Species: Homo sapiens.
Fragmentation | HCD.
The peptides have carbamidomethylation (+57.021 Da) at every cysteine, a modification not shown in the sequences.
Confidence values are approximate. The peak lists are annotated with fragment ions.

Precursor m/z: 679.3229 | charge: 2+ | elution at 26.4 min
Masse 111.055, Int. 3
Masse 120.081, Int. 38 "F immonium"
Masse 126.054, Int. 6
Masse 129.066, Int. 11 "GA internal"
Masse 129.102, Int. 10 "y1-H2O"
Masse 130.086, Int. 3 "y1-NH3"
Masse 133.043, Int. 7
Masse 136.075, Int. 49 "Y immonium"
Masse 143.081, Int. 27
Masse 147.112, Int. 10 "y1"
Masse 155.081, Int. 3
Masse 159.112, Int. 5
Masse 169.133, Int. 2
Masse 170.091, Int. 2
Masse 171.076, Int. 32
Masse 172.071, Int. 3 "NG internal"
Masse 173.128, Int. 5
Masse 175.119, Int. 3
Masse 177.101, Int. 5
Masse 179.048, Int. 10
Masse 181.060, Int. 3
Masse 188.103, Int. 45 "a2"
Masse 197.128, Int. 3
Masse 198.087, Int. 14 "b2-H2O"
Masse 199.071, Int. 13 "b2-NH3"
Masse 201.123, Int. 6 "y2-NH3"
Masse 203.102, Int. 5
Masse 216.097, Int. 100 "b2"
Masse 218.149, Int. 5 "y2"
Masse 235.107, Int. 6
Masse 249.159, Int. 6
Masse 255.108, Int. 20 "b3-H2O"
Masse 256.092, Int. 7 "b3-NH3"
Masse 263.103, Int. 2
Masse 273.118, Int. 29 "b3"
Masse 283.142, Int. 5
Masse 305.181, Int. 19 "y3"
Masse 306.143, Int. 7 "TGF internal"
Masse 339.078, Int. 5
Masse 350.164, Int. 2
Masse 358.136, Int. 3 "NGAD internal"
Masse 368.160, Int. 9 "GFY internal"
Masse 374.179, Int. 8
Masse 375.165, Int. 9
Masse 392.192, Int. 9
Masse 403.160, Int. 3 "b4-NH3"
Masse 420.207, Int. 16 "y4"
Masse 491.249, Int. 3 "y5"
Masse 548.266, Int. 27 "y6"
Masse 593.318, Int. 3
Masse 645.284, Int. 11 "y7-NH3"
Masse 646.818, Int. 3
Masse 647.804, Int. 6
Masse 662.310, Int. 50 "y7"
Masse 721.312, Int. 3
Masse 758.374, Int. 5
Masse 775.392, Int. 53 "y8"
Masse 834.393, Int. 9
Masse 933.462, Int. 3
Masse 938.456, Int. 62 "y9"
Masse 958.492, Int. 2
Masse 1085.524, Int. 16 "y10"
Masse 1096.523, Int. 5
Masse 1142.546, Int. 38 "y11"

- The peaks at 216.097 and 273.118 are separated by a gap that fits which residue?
  A gap of 57.021 fits glycine (G), residue mass 57.021.

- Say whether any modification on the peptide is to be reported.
  No, there is none to report.

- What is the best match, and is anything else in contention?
  NTGFYLNGADSAK
ID confidence: 99%

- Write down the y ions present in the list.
  y1, y2, y3, y4, y5, y6, y7, y8, y9, y10 and y11.

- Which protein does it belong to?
  Beta-2-glycoprotein 1 (APOH, P02749), residues 111 to 123.